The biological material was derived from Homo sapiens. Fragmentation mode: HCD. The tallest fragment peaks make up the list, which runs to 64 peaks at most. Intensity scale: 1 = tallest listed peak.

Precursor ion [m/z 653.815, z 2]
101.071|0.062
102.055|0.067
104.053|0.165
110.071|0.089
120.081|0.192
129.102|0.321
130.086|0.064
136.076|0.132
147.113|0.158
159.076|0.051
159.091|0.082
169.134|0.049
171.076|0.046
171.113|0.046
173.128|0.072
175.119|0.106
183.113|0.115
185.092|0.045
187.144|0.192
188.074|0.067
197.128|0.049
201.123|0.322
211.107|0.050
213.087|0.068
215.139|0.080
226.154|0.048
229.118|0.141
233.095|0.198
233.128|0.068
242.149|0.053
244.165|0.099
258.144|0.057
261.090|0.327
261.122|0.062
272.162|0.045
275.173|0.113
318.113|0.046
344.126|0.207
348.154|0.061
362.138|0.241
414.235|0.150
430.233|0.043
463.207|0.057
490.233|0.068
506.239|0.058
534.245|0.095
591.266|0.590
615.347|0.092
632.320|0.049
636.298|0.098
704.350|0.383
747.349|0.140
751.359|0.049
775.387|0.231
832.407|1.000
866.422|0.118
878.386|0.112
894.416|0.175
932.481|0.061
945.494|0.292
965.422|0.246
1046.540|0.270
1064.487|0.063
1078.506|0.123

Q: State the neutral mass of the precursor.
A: The expression (m/z − 1.00728) × 2 evaluates to 1305.615 Da.

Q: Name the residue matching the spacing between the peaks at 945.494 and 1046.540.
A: A gap of 101.046 fits threonine (T), residue mass 101.048.

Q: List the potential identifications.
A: METLGALGAQC[Carbamidomethyl]R - very high, 99%

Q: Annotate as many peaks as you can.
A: 101.071 (immonium Q); 102.055 (immonium E); 104.053 (immonium M); 171.113 (internal LG); 175.119 (y1); 187.144 (internal TL-CO); 197.128 (internal TL-H2O); 215.139 (internal TL); 233.095 (a2); 242.149 (internal LGA); 261.090 (b2); 272.162 (internal TLG); 344.126 (b3-H2O); 362.138 (b3); 463.207 (y3); 534.245 (y4); 591.266 (y5); 704.350 (y6); 775.387 (y7); 832.407 (y8); 945.494 (y9); 1046.540 (y10)

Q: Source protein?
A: Adenosylhomocysteinase 3 (AHCYL2, Q96HN2), residues 243 to 254.

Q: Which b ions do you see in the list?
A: b2 and b3.